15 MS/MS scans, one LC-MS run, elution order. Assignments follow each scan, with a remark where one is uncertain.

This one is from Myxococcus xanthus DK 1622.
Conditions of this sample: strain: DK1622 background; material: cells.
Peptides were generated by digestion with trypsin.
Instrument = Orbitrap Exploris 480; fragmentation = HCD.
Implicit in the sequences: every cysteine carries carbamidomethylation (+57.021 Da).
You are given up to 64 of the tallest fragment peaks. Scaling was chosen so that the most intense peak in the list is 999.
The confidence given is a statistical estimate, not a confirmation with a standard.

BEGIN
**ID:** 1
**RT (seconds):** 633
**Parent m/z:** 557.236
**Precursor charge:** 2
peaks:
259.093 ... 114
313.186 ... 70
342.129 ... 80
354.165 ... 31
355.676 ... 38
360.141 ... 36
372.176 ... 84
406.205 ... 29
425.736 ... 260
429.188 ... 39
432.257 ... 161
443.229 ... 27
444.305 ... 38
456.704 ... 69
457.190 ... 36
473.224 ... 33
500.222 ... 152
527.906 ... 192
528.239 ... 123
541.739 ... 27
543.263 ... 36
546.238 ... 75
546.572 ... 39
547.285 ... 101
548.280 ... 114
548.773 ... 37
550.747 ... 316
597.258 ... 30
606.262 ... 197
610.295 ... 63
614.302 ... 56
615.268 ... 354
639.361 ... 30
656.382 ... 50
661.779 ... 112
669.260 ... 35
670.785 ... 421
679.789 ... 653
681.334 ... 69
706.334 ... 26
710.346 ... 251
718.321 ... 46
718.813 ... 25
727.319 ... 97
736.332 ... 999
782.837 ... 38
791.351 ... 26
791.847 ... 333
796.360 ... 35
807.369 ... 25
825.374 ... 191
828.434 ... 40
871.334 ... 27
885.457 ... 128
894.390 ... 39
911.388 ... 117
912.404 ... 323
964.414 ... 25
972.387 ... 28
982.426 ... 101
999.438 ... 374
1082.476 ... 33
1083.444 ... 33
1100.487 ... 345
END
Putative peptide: MADDATNYGR (confidence 0.85); other (confidence 0.15)
Ions assigned: 610.295 = y_5, 681.334 = y_6, 796.360 = y_7, 911.388 = y_8, 964.414 = y_9-H2O, 982.426 = y_9

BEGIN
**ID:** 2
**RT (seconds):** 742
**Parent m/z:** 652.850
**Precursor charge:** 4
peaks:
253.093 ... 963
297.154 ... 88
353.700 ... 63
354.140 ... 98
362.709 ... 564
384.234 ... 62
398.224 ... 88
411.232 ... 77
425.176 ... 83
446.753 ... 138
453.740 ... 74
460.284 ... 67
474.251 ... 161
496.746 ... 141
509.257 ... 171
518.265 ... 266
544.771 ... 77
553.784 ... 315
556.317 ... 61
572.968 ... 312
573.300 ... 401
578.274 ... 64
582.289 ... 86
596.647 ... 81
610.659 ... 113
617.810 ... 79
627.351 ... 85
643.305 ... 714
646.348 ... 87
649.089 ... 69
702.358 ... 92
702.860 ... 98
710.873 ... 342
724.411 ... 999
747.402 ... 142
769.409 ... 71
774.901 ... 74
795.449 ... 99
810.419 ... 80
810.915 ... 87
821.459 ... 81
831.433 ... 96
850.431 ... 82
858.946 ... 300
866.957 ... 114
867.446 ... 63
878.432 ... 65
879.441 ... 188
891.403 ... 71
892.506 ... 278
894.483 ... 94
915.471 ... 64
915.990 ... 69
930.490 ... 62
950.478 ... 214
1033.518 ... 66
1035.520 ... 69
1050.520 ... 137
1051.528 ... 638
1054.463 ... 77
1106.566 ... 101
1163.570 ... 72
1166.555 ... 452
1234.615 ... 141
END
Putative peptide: LNRPATPAAPAQPAGPRPNAAREER (confidence 0.90)
Ions assigned: 297.154 = internal PAQ, 384.234 = b_3, 411.232 = b_8 2+, 446.753 = b_9 2+, 474.251 = y_13 3+, 572.968 = y_16 3+, 573.300 = y_16 3+ 13C, 596.647 = y_17 3+, 702.358 = y_13-NH3 2+, 702.860 = y_13-NH3 2+ 13C, 710.873 = y_13 2+, 747.402 = b_16-NH3 2+, 774.901 = y_14 2+, 810.419 = y_15 2+, 810.915 = y_15 2+ 13C, 821.459 = b_8, 850.431 = y_16-NH3 2+, 858.946 = y_16 2+, 892.506 = b_9, 930.490 = b_19-H2O 2+

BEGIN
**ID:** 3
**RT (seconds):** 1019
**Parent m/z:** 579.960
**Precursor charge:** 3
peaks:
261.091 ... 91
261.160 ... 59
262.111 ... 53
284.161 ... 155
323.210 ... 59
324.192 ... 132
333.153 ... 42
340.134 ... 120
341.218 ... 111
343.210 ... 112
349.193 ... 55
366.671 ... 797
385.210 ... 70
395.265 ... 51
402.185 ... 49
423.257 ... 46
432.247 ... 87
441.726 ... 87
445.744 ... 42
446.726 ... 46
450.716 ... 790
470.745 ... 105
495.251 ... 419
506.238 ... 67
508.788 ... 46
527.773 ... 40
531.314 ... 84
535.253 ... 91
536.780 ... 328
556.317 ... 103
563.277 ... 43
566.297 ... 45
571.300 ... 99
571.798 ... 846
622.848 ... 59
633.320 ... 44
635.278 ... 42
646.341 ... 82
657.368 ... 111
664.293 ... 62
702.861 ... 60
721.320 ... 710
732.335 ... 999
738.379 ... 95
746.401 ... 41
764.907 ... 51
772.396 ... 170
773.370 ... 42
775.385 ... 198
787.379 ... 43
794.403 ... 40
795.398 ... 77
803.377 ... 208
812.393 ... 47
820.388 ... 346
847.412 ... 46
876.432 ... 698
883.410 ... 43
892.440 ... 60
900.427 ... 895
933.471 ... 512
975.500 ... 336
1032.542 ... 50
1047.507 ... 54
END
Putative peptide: FNACLDSGEKGAIVQK with an M+1 precursor (confidence 0.70); other (confidence 0.30)
Ions assigned: 333.153 = b_3, 508.788 = y_10 2+, 566.297 = y_11 2+, 622.848 = y_12 2+, 702.861 = y_13 2+, 738.379 = y_14 2+, 787.379 = b_15-NH3 2+, 795.398 = y_15 2+

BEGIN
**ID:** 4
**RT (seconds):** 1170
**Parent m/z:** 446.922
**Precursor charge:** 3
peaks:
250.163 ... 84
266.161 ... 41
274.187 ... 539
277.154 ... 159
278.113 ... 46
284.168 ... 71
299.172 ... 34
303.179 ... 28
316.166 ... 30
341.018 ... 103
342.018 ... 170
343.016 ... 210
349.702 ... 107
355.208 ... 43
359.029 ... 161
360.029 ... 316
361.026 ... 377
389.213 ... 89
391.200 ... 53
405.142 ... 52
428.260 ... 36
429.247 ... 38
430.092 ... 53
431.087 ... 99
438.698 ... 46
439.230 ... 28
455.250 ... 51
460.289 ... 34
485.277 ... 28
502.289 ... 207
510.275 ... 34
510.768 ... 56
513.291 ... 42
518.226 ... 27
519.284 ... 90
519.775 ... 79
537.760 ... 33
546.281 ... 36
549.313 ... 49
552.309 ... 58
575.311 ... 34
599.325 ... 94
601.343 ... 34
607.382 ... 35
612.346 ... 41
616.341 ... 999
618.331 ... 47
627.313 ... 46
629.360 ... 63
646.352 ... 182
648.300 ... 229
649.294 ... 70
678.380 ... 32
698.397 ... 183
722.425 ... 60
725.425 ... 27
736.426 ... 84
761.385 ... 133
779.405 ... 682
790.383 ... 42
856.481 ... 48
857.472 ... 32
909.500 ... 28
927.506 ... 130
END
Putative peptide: ALVQAGTPVFAHK (confidence 0.85); other (confidence 0.15)
Ions assigned: 266.161 = y_2-H2O, 284.168 = y_2, 349.702 = y_6 2+, 355.208 = y_3, 455.250 = y_9-H2O 2+, 519.284 = y_10-H2O 2+, 519.775 = y_10-NH3 2+, 601.343 = y_5, 698.397 = y_6, 909.500 = y_9-H2O, 927.506 = y_9

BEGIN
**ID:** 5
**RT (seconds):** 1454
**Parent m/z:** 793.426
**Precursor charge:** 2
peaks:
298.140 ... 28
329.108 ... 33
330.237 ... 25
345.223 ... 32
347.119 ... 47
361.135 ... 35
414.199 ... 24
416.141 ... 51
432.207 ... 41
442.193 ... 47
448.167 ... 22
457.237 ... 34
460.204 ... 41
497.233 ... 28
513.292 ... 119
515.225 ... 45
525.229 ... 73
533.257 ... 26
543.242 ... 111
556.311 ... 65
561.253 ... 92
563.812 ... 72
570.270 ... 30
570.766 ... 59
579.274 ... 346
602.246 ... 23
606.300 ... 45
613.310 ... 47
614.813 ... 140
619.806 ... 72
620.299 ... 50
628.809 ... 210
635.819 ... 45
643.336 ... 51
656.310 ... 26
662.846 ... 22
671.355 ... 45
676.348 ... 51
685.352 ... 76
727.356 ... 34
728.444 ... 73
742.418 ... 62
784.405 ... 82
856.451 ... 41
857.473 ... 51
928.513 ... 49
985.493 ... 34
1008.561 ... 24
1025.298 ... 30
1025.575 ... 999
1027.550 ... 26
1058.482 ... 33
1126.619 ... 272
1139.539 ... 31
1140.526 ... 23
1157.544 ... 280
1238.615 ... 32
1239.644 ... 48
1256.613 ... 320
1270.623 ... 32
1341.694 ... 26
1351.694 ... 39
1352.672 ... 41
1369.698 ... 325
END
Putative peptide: VKEAQSVNEGDVLVV (confidence 0.99)
Ions assigned: 330.237 = y_3, 416.141 = internal NEGD, 457.237 = internal KEAQ, 556.311 = b_5, 570.270 = b_11-H2O 2+, 570.766 = b_11-NH3 2+, 579.274 = b_11 2+, 619.806 = b_12-H2O 2+, 620.299 = b_12-NH3 2+, 628.809 = b_12 2+, 643.336 = b_6, 676.348 = b_13-H2O 2+, 685.352 = b_13 2+, 856.451 = b_8, 985.493 = b_9, 1139.539 = b_11-H2O, 1140.526 = b_11-NH3, 1157.544 = b_11, 1256.613 = b_12, 1341.694 = a_13, 1351.694 = b_13-H2O, 1352.672 = b_13-NH3, 1369.698 = b_13

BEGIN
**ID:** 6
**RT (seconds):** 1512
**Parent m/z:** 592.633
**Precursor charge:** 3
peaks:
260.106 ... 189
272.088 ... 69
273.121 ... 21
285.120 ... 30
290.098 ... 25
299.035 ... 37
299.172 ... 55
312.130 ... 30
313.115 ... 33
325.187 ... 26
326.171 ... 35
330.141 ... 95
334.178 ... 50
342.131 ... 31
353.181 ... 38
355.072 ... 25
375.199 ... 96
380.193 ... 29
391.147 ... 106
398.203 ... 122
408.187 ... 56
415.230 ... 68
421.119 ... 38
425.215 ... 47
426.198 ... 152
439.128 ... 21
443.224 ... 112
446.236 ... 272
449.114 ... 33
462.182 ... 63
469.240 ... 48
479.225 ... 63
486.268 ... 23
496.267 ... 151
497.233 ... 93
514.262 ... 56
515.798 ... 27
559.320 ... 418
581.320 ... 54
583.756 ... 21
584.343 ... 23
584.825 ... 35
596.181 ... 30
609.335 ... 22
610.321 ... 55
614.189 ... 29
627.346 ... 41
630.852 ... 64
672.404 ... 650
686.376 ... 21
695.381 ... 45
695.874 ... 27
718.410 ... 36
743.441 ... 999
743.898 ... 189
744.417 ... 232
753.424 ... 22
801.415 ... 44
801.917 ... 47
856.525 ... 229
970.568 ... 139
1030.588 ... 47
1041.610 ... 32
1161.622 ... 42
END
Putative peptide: SSDPEVMGSLDKELIR (confidence 0.90)
Ions assigned: 272.088 = b_3-H2O, 290.098 = b_3, 496.267 = y_13 3+, 515.798 = y_9 2+, 581.320 = y_10 2+, 630.852 = y_11 2+, 686.376 = y_12-H2O 2+, 695.381 = y_12 2+, 743.898 = y_13 2+, 801.415 = y_14 2+, 801.917 = y_14 2+ 13C, 1030.588 = y_9, 1161.622 = y_10

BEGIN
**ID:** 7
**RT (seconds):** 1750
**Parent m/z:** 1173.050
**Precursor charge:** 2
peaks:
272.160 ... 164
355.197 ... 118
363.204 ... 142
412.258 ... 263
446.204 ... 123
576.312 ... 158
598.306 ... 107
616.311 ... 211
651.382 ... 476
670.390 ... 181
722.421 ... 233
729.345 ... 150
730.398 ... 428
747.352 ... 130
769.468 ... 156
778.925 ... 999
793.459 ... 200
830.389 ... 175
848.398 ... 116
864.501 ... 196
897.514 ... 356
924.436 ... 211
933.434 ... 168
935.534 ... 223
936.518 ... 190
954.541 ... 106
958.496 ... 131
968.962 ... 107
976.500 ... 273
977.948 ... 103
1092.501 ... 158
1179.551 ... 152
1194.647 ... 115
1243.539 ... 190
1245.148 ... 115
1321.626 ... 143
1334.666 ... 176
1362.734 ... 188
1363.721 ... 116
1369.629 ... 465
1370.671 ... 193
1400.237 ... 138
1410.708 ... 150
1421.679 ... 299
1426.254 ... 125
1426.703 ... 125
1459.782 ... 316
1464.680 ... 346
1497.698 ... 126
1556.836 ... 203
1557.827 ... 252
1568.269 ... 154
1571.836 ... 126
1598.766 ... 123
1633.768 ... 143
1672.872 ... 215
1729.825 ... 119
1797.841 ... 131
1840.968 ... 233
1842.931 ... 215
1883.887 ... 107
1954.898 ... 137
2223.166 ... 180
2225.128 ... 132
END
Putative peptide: VATACLMTKPGGFSPDYSALSTA (confidence 0.90)
Ions assigned: 272.160 = b_3, 446.204 = internal TACL, 598.306 = b_6-H2O, 616.311 = b_6, 729.345 = b_7-H2O, 747.352 = b_7, 830.389 = b_8-H2O, 848.398 = b_8, 924.436 = y_9, 933.434 = b_18-H2O 2+, 958.496 = b_9-H2O, 968.962 = b_19-H2O 2+, 976.500 = b_9, 977.948 = b_19 2+, 1334.666 = b_13, 1369.629 = y_14, 1421.679 = b_14, 1497.698 = y_15, 1598.766 = y_16, 1633.768 = b_16, 1729.825 = y_17, 1883.887 = b_18, 1954.898 = b_19

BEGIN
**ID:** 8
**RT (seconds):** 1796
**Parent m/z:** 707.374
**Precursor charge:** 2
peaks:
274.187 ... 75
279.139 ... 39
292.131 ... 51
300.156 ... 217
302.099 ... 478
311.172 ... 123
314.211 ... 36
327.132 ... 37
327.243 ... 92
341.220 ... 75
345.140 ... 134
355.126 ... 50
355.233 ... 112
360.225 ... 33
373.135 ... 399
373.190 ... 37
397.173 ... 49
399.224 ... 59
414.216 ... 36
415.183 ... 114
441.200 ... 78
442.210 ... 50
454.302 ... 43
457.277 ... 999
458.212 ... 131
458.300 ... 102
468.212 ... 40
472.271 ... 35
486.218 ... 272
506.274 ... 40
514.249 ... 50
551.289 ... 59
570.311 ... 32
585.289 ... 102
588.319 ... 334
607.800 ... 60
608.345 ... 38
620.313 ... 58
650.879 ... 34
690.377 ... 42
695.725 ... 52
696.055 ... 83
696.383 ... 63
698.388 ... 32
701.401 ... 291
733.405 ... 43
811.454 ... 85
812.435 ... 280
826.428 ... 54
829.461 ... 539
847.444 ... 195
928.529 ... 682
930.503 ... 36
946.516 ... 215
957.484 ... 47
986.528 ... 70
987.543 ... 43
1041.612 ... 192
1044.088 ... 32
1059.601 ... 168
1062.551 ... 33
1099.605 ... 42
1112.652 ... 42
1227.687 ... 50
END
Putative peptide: ADDALVQLMPNVK (confidence 0.99)
Ions assigned: 300.156 = internal DAL, 302.099 = b_3, 311.172 = internal PNV, 341.220 = internal LVQ, 345.140 = a_4, 355.126 = b_4-H2O, 360.225 = y_3, 373.135 = b_4, 373.190 = internal QLM, 399.224 = internal DALV, 415.183 = internal DDAL, 442.210 = internal MPNV, 454.302 = internal LVQL, 457.277 = y_4, 468.212 = b_5-H2O, 486.218 = b_5, 585.289 = b_6, 588.319 = y_5, 701.401 = y_6, 812.435 = y_7-NH3, 826.428 = b_8, 829.461 = y_7, 928.529 = y_8, 1041.612 = y_9, 1112.652 = y_10, 1227.687 = y_11

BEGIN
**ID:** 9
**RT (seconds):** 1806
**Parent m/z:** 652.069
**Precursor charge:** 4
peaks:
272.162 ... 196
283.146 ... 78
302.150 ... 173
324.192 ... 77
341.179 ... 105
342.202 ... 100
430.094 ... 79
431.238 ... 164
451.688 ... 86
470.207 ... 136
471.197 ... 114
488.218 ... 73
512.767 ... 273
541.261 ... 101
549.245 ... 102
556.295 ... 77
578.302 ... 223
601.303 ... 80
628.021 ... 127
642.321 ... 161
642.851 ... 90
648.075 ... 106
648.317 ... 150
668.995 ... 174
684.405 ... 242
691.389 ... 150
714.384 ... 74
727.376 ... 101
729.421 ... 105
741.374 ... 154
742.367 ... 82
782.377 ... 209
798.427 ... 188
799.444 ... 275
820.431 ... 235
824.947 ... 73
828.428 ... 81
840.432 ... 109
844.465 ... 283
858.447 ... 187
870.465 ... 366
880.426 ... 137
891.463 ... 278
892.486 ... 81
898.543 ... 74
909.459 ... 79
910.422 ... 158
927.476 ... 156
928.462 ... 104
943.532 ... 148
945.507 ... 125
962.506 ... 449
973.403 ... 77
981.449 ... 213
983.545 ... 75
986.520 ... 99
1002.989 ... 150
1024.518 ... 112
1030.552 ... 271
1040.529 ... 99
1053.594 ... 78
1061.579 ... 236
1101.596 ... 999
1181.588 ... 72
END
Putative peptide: QMLDIPVFHVNGDDPEACVHIAK (confidence 0.60); other (confidence 0.40)
Ions assigned: 470.207 = b_4-H2O, 471.197 = b_4-NH3, 488.218 = b_4, 512.767 = y_9 2+, 601.303 = b_5, 668.995 = y_18 3+, 782.377 = b_14-H2O 2+, 798.427 = y_7, 909.459 = y_8-H2O, 927.476 = y_8, 1002.989 = y_18 2+, 1024.518 = y_9

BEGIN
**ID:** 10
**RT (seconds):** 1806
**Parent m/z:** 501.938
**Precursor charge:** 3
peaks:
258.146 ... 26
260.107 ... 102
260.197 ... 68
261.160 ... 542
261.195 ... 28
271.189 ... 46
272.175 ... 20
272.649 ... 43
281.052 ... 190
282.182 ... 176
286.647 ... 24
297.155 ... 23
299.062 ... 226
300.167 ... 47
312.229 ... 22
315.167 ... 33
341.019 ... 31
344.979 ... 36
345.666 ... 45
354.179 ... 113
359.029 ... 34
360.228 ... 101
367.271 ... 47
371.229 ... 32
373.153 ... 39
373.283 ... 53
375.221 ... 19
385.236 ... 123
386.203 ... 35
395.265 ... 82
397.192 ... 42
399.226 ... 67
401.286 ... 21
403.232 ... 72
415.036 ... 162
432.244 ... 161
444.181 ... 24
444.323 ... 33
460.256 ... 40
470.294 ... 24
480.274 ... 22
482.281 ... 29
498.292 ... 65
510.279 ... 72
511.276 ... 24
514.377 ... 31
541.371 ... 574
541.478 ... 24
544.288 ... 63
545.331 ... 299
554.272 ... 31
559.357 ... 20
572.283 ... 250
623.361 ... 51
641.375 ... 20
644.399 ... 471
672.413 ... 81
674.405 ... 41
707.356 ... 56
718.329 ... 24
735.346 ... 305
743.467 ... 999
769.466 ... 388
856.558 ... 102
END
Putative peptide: KADAWYPMPALLK (confidence 0.99)
Ions assigned: 260.197 = y_2, 271.189 = y_5 2+, 282.182 = internal PAL, 286.647 = b_5 2+, 297.155 = b_3-H2O, 315.167 = b_3, 373.153 = internal DAW, 373.283 = y_3, 385.236 = y_7 2+, 386.203 = b_4, 395.265 = internal PALL, 397.192 = internal PMPA, 444.323 = y_4, 510.279 = internal PMPAL, 541.371 = y_5, 544.288 = a_5, 554.272 = b_5-H2O, 572.283 = b_5, 623.361 = internal PMPALL, 672.413 = y_6, 707.356 = a_6, 735.346 = b_6, 769.466 = y_7

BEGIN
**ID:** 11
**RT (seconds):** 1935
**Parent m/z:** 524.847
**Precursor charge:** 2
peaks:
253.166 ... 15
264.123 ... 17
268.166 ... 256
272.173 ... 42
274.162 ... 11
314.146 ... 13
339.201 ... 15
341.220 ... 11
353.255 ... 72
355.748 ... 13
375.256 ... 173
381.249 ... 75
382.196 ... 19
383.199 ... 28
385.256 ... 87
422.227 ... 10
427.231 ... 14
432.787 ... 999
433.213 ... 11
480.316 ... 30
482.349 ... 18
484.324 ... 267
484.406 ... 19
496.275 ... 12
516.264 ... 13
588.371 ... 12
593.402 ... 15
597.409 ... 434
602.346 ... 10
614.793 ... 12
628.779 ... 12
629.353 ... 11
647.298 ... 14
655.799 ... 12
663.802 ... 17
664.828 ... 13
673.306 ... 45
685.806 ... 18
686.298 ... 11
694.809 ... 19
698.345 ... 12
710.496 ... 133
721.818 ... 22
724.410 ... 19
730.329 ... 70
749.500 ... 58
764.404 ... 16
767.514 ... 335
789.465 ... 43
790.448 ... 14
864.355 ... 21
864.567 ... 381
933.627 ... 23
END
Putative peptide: AIPGIIVLRP (confidence 0.99)
Ions assigned: 268.166 = internal IPG, 272.173 = y_2, 339.201 = b_4, 355.748 = y_6 2+, 381.249 = internal IPGI, 385.256 = y_3, 432.787 = y_8 2+, 480.316 = internal PGIIV, 482.349 = internal IVLR, 484.324 = y_4, 593.402 = internal PGIIVL, 597.409 = y_5, 710.496 = y_6, 767.514 = y_7, 864.567 = y_8, 933.627 = b_9

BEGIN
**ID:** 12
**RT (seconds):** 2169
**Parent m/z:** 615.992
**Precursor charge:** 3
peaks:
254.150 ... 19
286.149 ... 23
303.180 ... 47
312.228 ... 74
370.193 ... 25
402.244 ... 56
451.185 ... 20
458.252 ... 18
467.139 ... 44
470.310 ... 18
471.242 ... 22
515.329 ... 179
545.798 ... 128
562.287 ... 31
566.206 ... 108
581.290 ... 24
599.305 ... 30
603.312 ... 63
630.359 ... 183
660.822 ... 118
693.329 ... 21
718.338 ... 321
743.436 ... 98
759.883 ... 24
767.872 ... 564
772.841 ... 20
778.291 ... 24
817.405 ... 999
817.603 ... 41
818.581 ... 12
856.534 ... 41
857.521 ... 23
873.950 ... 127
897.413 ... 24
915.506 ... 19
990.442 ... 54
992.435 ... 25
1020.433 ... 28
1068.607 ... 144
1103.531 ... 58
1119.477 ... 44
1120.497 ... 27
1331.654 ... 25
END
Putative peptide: VLVVDDDPDLLDLVQR and a sodium ion in place of a proton (+21.982 Da), position not fixed by the fragments (confidence 0.90)
Ions assigned: 286.149 = y_2-NH3, 303.180 = y_2, 312.228 = b_3, 402.244 = y_3, 467.139 = internal VDDD(+21.98), 515.329 = y_4, 603.312 = y_10 2+, 630.359 = y_5, 660.822 = y_11 2+, 718.338 = y_12 2+, 743.436 = y_6, 767.872 = y_13 2+, 817.405 = y_14 2+, 856.534 = y_7, 873.950 = y_15 2+, 990.442 = b_9, 1068.607 = y_9, 1103.531 = b_10, 1331.654 = b_12

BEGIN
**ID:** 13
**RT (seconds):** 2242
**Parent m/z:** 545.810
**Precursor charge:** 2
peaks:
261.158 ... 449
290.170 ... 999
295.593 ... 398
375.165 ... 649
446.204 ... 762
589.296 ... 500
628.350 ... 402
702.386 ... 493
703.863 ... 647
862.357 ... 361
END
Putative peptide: LFAQELVTGL (confidence 0.85); other (confidence 0.15)
Ions assigned: 261.158 = b_2, 290.170 = y_3, 589.296 = b_5, 702.386 = b_6

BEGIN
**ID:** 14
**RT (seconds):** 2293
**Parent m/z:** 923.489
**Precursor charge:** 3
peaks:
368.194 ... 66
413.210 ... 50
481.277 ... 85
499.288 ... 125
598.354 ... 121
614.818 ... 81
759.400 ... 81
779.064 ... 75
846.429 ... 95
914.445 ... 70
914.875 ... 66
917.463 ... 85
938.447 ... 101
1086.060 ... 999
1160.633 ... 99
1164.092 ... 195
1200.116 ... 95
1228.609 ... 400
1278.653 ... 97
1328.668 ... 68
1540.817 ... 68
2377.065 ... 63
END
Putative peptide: LVSAAGVPVVPGSEGVVPDVASALAEAER with a sodium ion in place of a proton (+21.982 Da) (unlocalised) (confidence 0.40); other (confidence 0.60)
Ions assigned: 481.277 = b_6-H2O, 499.288 = b_6, 598.354 = b_7, 614.818 = y_12 2+, 759.400 = y_7, 846.429 = y_8, 917.463 = y_9, 938.447 = y_19 2+, 1086.060 = y_22 2+, 1164.092 = y_24 2+, 1228.609 = y_12, 1278.653 = y_27 2+, 1540.817 = b_17

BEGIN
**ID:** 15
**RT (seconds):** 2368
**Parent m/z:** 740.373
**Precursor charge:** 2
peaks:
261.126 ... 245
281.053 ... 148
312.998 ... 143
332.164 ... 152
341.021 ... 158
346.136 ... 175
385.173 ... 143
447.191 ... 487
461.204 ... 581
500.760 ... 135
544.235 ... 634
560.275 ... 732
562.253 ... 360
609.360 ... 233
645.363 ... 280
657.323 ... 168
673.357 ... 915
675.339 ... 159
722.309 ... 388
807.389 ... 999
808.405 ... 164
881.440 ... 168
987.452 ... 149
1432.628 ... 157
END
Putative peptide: M(+15.99)LADLIPTFDTIN (confidence 0.90)
Ions assigned: 261.126 = b_2, 332.164 = b_3, 447.191 = b_4, 461.204 = internal PTFD, 560.275 = b_5, 562.253 = internal PTFDT, 609.360 = b_6-CH4SO, 645.363 = a_6, 673.357 = b_6, 675.339 = internal PTFDTI, 807.389 = y_7